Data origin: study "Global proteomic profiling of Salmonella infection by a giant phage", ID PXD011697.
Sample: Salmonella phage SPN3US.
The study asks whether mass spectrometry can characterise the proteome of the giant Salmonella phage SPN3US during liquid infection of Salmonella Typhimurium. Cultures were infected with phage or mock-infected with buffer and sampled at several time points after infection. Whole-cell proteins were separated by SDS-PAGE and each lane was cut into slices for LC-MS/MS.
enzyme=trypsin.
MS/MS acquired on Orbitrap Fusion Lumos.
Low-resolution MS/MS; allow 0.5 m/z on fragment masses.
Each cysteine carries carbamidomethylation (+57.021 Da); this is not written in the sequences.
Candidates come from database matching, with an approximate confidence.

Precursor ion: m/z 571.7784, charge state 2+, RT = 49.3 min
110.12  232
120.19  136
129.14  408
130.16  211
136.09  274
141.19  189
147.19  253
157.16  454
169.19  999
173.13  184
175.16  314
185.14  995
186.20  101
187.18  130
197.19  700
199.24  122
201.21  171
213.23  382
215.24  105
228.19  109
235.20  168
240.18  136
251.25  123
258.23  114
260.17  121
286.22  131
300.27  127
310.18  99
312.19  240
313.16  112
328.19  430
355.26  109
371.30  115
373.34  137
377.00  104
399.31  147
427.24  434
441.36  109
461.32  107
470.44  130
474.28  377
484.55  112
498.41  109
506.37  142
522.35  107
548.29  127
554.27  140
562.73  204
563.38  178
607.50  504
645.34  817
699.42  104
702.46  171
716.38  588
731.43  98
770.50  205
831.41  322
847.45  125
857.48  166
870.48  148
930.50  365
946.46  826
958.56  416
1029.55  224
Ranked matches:
- [Delta:H(2)C(2)]-VADDAPLMER, high
Mods: an acetaldehyde adduct on the N-terminus
Calculated monoisotopic mass: 1141.5438 Da
Precursor error: -1.3 ppm
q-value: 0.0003
Assigned peaks:
110.12  232 ?
120.19  136 ?
129.14  408 ?
130.16  211 ?
136.09  274 ?
141.19  189 ?
147.19  253 ?
157.16  454 y1-H2O
169.19  999 a2
173.13  184 ?
175.16  314 y1
185.14  995 ?
186.20  101 ?
187.18  130 ?
197.19  700 b2
199.24  122 ?
201.21  171 ?
213.23  382 ?
215.24  105 ?
228.19  109 ?
235.20  168 ?
240.18  136 ?
251.25  123 ?
258.23  114 ?
260.17  121 ?
286.22  131 y2-H2O
300.27  127 ?
310.18  99 ?
312.19  240 b3
313.16  112 ?
328.19  430 ?
355.26  109 ?
371.30  115 ?
373.34  137 ?
377.00  104 ?
399.31  147 a4
427.24  434 b4
441.36  109 ?
461.32  107 ?
470.44  130 ?
474.28  377 ?
484.55  112 ?
498.41  109 ?
506.37  142 ?
522.35  107 ?
548.29  127 y4
554.27  140 ?
562.73  204 prec-H2O(2+)
563.38  178 ?
607.50  504 ?
645.34  817 y5
699.42  104 y6-NH3
702.46  171 ?
716.38  588 y6
731.43  98 ?
770.50  205 ?
831.41  322 y7
847.45  125 ?
857.48  166 ?
870.48  148 ?
930.50  365 ?
946.46  826 y8
958.56  416 ?
1029.55  224 ?